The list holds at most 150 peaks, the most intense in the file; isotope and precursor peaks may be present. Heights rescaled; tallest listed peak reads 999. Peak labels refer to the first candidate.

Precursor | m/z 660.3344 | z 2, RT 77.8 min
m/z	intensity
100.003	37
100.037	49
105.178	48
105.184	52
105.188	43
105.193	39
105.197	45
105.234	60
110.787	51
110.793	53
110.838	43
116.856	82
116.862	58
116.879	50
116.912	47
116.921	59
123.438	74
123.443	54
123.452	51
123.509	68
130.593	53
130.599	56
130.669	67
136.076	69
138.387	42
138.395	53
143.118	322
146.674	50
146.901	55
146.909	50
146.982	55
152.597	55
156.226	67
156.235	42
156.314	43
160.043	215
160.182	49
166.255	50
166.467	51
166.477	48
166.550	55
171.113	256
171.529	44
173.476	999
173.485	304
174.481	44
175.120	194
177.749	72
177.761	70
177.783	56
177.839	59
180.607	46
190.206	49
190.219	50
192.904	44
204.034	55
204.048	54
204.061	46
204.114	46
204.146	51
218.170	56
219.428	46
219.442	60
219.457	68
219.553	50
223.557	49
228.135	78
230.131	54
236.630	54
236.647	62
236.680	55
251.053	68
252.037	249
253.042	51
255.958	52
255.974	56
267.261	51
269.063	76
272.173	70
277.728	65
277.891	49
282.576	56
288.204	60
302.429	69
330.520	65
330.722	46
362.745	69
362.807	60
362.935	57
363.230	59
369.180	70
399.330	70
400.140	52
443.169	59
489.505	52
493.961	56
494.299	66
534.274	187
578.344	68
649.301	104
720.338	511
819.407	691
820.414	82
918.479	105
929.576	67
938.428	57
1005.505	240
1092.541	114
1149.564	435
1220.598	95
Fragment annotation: a2+ (143.118), b2+ (171.113), y1+ (175.120), b3+ (228.135), y4+ (534.274), y5+ (649.301), y6+ (720.338), y7+ (819.407), y7+ isotope (820.414), y8+ (918.479), y9+ (1005.505), y10+ (1092.541), y11+ (1149.564), y12+ (1220.598)
Call: VAGSSVVADLMDR
Probability correct: 0.99
Modifications: none | Elemental formula: C54H94N16O20S | Monoisotopic mass: 1318.6551 Da | Cleavages seen: 10 of 12 | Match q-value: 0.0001 | Observed mass: 1318.654 Da | Order not shown by the fragments: L10-D12

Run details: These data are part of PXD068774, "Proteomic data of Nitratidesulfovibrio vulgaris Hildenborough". The sample was prepared from Nitratidesulfovibrio vulgaris str. Hildenborough. Sample conditions: strain: Hildenborough DSM 644; material: whole cell pellet; treatment: no sulfamethoxazole; dose: 0 µM; medium: hydrogen, acetate, sulfate; time: day 31, late stationary phase; extract: tryptic digest of crude extract. Peptides were generated by digestion with trypsin. The peptide ions were fragmented by HCD; the mass spectrometer was Orbitrap Fusion.